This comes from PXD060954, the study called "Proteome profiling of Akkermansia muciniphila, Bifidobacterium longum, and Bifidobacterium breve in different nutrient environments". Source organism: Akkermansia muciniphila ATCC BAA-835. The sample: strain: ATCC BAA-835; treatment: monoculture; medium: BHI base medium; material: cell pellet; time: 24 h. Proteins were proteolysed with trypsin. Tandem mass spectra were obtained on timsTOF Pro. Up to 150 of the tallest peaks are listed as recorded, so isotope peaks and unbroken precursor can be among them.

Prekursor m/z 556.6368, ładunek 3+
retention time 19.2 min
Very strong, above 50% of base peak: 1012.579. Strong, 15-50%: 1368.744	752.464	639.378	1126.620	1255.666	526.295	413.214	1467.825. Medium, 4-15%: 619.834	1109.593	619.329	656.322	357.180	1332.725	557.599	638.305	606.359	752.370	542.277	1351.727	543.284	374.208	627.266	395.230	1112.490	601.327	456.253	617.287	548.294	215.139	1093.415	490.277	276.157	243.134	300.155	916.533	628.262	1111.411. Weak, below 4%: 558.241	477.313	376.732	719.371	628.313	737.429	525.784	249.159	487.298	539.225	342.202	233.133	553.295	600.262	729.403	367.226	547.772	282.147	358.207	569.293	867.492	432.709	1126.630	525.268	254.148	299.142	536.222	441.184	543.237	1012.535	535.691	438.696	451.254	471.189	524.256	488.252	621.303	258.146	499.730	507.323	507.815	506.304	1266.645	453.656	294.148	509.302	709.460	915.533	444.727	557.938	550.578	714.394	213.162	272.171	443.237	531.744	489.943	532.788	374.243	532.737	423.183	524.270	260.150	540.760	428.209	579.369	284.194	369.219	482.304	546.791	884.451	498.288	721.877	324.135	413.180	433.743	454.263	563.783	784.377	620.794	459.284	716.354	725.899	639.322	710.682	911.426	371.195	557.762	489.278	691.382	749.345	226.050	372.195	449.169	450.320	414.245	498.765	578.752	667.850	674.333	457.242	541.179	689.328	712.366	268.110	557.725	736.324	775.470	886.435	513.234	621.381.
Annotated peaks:
1012.579	y8
1368.744	y11
752.464	y6
639.378	y5
1255.666	y10
526.295	y4
413.214	y3
1467.825	y12
619.834	y10-NH3++
1109.593	y9-NH3
619.329	y10-H2O++
656.322	b6
638.305	b6-H2O
542.277	b5
1351.727	y11-NH3
374.208	int. PYI
395.230	b4-H2O
215.139	int. LE-CO
276.157	y2
243.134	int. LE
300.155	b3
376.732	y6++
737.429	int. PYILIH
342.202	int. VLE
282.147	b3-H2O
1126.630	y9
488.252	int. NPYI
258.146	y2-H2O
915.533	y7
489.943	y12+++
524.270	b5-H2O
284.194	int. AVL
498.288	y8-NH3++
725.899	y12-NH3++
621.381	y5-H2O
Proposed peptide: EAVLENPYILIHEK
ID confidence: confident
Alternative assignments: none
Mods: none | Calculated monoisotopic mass: 1666.8930 Da | Precursor mass error: -2.7 ppm | Intensity explained: 56% | Bond coverage: 11 of 13 | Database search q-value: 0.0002 | Protein match: Chaperonin GroEL (groEL, B2UKV8) | Residues: 211-224 | Observed mass: 1666.889 Da | Cleavage: one end was not made by the enzyme | Order not fixed by the main ion series: E1-A2, E13-K14